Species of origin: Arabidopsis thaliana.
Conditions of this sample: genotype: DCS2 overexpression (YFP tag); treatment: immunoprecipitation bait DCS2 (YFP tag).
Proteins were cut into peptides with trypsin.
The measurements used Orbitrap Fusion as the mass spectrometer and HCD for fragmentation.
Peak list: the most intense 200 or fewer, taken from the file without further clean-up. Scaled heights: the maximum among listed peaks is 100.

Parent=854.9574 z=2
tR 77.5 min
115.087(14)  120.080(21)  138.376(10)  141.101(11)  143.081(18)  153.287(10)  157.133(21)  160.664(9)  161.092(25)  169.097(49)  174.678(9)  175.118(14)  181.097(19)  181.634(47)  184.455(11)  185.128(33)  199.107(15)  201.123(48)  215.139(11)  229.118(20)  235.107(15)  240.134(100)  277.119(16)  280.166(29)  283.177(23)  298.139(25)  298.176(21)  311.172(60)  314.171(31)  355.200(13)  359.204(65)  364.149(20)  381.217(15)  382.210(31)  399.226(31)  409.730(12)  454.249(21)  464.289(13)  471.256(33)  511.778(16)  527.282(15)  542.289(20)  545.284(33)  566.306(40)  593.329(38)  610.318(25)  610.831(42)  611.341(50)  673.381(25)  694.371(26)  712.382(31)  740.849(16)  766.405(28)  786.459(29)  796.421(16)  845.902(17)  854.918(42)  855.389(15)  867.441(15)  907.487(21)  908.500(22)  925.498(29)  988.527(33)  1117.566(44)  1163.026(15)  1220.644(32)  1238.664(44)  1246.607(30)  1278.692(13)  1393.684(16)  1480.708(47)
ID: LAEPTVTPVGTTAPAAAAA 90%
Modifications: none
Molecular formula: C75H125N19O26
Mass error: -2.4 ppm
Share of listed intensity explained: 40%
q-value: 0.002
Specificity: one end was not made by the enzyme
Order not shown by the fragments: L1-A2, P4-V6, P8-V9, G10-T12, P14-A17
Identified fragments:
161.09: y2 +AA
471.26: y6
542.29: y7 +A
185.13: b2 +LA
314.17: b3 +E
611.34: b6 +PTV
712.38: b7 +T
908.50: b9 +PV
1238.66: b13
143.08: y2-H2O
593.33: b6-H2O
694.37: b7-H2O
1220.64: b13-H2O
157.13: a2
240.13: internal-APA
280.17: internal-PTV-H2O
298.14: internal-AEP
298.18: internal-PTV
311.17: internal-APAA
355.20: internal-TPVG
382.21: internal-PAAAA
399.23: internal-PTVT
527.28: internal-PVGTTA